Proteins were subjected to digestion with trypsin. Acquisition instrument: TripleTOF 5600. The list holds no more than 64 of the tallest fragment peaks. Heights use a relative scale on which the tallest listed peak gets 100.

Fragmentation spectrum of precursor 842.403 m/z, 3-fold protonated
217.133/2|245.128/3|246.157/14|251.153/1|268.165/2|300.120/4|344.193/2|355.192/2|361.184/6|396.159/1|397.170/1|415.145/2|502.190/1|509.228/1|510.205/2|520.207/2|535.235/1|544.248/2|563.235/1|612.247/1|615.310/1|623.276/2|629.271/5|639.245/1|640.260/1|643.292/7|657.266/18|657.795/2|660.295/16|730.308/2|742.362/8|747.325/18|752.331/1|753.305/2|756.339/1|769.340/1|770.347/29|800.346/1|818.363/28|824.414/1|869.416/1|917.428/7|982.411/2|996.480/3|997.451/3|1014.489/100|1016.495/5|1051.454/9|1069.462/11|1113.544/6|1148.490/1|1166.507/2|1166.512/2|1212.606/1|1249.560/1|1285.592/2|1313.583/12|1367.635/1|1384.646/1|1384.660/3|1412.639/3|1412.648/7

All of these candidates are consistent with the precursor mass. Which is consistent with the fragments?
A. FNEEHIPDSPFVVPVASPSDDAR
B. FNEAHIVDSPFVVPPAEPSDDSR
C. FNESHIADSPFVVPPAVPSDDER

Choice A, FNEEHIPDSPFVVPVASPSDDAR. Matched ions (b and y): 19 for A, 0 for B and 2 for C.

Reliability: 0.99
Fragment assignments:
mz,ion
246.157,y2
361.184,y3
563.235,y5
660.295,y6
747.325,y7
818.363,y8
917.428,y9
1014.489,y10
1113.544,y11
1212.606,y12
520.207,b4
657.266,b5
770.347,b6
982.411,b8
1069.462,b9
535.235,b9++
1166.512,b10
1313.583,b11
1412.648,b12
730.308,y7-NH3
800.346,y8-H2O
996.480,y10-H2O
997.451,y10-NH3
869.416,y17-H2O++
502.190,b4-H2O
639.245,b5-H2O
752.331,b6-H2O
753.305,b6-NH3
1051.454,b9-H2O
1148.490,b10-H2O
1016.495,b19-H2O++
629.271,a5
1285.592,a11
1384.660,a12
217.133,internal PF-CO
245.128,internal PF
268.165,internal PVA
300.120,internal PDS
397.170,internal PDSP
415.145,internal PSDD